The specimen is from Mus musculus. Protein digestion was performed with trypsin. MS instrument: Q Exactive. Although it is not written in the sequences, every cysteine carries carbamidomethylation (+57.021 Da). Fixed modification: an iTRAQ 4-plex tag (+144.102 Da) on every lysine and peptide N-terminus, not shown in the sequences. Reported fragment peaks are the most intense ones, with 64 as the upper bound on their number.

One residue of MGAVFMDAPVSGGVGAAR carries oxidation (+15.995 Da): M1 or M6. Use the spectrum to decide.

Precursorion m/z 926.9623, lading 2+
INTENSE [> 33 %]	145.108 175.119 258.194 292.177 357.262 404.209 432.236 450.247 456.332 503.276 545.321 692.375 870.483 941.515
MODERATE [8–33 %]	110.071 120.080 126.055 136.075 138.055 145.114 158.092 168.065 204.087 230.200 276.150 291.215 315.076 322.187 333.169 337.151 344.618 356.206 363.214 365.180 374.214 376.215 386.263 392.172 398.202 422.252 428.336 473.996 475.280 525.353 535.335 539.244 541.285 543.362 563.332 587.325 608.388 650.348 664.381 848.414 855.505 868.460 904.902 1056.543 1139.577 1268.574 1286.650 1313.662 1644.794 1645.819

ion(s): b2+ at 333.169, b3+ at 404.209 and b4+ at 503.276 | fits: M6 | does not fit: M1. The residue carrying it is M6: MGAVFM(ox)DAPVSGGVGAAR.

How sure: 99%
Peaks accounted for: {"175.12": "y1+", "374.21": "y4+", "587.33": "y7+", "870.48": "y10+", "941.52": "y11+", "1056.54": "y12+", "276.15": "b1+", "333.17": "b2+", "404.21": "b3+", "503.28": "b4+", "650.35": "b5+", "158.09": "y1-NH3+", "356.21": "y4-H2O+", "1139.58": "y13-CH4SO+", "1286.65": "y14-CH4SO+", "848.41": "b7-CH4SO+", "376.22": "a3+", "475.28": "a4+", "398.20": "int(PVSGG)", "120.08": "F immonium", "145.11": "whole tag"}